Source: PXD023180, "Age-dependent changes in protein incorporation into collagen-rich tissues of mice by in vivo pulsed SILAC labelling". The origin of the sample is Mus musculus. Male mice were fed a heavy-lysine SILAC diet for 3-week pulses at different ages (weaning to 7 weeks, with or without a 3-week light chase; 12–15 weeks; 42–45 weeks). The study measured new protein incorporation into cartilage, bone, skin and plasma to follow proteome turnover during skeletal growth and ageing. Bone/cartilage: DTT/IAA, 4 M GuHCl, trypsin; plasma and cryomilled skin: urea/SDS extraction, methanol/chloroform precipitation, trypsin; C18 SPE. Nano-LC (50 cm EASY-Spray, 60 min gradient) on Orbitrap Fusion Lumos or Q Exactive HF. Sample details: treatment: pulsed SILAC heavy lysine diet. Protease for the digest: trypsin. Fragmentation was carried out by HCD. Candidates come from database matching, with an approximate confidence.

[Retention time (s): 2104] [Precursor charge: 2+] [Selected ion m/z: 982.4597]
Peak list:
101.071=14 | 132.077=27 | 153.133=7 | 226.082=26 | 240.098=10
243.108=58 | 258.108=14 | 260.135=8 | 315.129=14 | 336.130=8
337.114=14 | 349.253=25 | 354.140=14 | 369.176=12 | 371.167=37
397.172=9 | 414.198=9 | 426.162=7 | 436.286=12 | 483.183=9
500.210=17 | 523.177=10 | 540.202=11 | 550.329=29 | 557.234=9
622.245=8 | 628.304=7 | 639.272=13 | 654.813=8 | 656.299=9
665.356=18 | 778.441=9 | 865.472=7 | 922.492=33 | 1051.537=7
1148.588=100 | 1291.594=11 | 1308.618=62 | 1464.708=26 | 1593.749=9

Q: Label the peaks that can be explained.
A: Imm-Q = 101.07, y_1 = 153.13, b_2-NH3 = 226.08, internal QE-H2O = 240.10, b_2 = 243.11, internal QE = 258.11, internal QEG = 315.13, y_3 = 349.25, b_3-NH3 = 354.14, b_3 = 371.17, internal QEGV = 414.20, y_4 = 436.29, b_4-NH3 = 483.18, b_4 = 500.21, b_5-NH3 = 540.20, y_5 = 550.33, b_5 = 557.23, a_6 = 628.30, b_6-NH3 = 639.27, y_12(2+) = 654.81, b_6 = 656.30, y_6 = 665.36, y_7 = 778.44, y_8 = 865.47, y_9 = 922.49, y_10 = 1051.54, y_11 = 1148.59, y_12-NH3 = 1291.59, y_12 = 1308.62, y_14 = 1464.71, y_15 = 1593.75

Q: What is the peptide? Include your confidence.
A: NQQEGVC(+57.02)PEGSIDNSPVK(+6.02), probability 99%

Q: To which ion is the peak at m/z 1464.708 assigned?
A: The peak at m/z 1464.708 belongs to y_14, i.e. the last 14 residues (GVCPEGSIDNSPVK), charge 1+.

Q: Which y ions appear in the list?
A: y1, y3, y4, y5, y6, y7, y8, y9, y10, y11, y12, y14 and y15.

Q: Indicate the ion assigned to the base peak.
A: m/z: 1148.588 | Ion: y_11 | Description: the last 11 residues (PEGSIDNSPVK), charge 1+

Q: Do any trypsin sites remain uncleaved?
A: The peptide contains none.